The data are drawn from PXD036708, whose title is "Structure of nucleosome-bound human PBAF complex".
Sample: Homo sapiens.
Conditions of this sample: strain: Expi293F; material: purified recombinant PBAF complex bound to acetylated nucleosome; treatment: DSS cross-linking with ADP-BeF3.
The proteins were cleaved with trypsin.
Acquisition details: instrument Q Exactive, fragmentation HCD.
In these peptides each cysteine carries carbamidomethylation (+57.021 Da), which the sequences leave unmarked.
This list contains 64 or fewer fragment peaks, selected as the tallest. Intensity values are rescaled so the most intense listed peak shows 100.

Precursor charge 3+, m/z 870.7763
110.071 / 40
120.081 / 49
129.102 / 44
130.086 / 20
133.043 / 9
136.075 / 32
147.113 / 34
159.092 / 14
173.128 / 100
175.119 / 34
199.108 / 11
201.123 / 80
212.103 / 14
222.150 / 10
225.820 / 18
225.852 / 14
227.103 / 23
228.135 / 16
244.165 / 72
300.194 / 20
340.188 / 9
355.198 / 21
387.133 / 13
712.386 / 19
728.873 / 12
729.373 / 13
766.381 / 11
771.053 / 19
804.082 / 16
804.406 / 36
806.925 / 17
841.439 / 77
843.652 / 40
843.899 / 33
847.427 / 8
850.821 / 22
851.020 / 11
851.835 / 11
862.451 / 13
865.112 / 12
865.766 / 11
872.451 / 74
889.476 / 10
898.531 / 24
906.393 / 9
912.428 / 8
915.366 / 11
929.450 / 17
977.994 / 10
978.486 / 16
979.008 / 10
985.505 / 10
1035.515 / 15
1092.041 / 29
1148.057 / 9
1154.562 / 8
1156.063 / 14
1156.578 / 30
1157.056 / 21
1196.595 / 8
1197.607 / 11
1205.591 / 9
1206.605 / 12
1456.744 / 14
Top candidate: SLVQNNCLS[Dehydrated]RPNIFLCPEIEPK
How sure: good
Next best: -
Elemental formula: C114H184N32O34S2 | Monoisotopic mass: 2609.3094 Da | Mass error: -0.9 ppm | Share of listed intensity explained: 60% | Bonds covered: 11 of 21 | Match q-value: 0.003 | Protein: SWI/SNF complex subunit SMARCC2 (SMARCC2, Q8TAQ2) | Protein positions: 130-151 | Taxon: Homo sapiens | Observed mass: 2609.307 Da | Order not fixed by the main ion series: S1-L2, C7-L8, P11-F14, L15-C16, P17-E20
Peak identities: a2 (173.13), b2 (201.12), y14²⁺ (841.44), y2 (244.17), F immonium (120.08), y1-H2O (129.10), b14-H2O²⁺ (804.41), y1 (147.11), y18²⁺ (1092.04), int PE (227.10), y3-H2O (355.20), b3 (300.19), y1-NH3 (130.09), y19³⁺ (771.05), y6 (712.39), b8 (929.45), y13²⁺ (806.93), int VQ (228.14), y12 (1456.74), int PN (212.10), y19²⁺ (1156.06), y12²⁺ isotope (729.37), int CPE (387.13), y12²⁺ (728.87), precursor-NH3³⁺ (865.11), int PE-CO (199.11), y16²⁺ (977.99), y15-NH3²⁺ (889.48), y8 (985.51), y20²⁺ (1205.59), int PEI (340.19), C(cam) immonium (133.04), b8-NH3 (912.43), b10 (1154.56), y20-H2O²⁺ (1196.60)